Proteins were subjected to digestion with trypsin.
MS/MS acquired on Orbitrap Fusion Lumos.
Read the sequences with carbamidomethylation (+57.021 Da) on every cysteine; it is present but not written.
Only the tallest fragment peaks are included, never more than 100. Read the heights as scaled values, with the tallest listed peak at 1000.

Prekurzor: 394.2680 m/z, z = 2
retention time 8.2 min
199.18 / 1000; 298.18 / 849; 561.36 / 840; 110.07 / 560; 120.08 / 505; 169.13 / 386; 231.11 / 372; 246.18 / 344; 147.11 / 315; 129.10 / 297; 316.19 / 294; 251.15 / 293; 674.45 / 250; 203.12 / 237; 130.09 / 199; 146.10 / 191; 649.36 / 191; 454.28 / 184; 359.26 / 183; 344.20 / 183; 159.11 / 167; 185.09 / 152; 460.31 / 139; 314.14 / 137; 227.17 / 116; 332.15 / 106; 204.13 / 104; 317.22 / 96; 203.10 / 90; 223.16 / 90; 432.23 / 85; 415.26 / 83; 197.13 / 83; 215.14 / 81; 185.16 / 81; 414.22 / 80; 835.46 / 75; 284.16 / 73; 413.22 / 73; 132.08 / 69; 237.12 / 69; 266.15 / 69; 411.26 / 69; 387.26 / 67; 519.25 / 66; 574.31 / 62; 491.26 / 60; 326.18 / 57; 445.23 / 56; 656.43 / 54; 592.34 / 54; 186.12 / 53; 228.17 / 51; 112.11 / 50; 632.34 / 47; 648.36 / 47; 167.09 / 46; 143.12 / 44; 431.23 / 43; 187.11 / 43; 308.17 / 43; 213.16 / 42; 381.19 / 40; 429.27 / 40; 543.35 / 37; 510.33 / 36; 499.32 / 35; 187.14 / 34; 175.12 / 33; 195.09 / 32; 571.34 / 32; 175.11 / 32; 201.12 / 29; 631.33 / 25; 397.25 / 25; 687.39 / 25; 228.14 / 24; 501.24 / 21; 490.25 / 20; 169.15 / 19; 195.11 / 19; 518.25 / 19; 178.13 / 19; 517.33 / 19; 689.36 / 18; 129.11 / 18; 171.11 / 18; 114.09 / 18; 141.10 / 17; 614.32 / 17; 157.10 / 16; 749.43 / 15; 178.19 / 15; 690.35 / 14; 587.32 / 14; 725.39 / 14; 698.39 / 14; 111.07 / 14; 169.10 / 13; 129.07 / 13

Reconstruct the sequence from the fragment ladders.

The precursor is at m/z 394.2680, its charge is 2+, and its neutral mass is 786.521 Da.

y ladder, read from the C-terminal end, beginning with water plus a proton (19.018):
y1 147.11: +128.09 = K
y2 246.18: +99.07 = V
y3 359.26: +113.08 = L/I
y4 460.31: +101.05 = T
y5 561.36: +101.05 = T
y6 674.45: +113.09 = L/I
Remaining mass between the last y ion and MH+: 113.08 = L/I

b series | from N-terminus | start H+ (1.007):
b2 227.17: +226.16 = maybe L/I + L/I
b4 429.27: +202.10 = maybe T + T
Remainder from the last b ion to MH+ minus water: 340.25 = an unresolved gap

We match the spectrum to LITTLVK, calculated mass 786.521 Da. The steps do not tell L from I, so the letters chosen there are not shown by the ladders.

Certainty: 0.85
Other possibilities: LLTTLVK, probability 0.15
Fragment ions (first sequence):
199.18,a2
298.18,internal ITT-H2O
561.36,y5
246.18,y2
147.11,y1
129.10,y1-H2O
316.19,internal ITT
674.45,y6
130.09,y1-NH3
359.26,y3
460.31,y4
227.17,b2
411.26,b4-H2O
656.43,y6-H2O
228.17,y2-H2O
429.27,b4
543.35,y5-H2O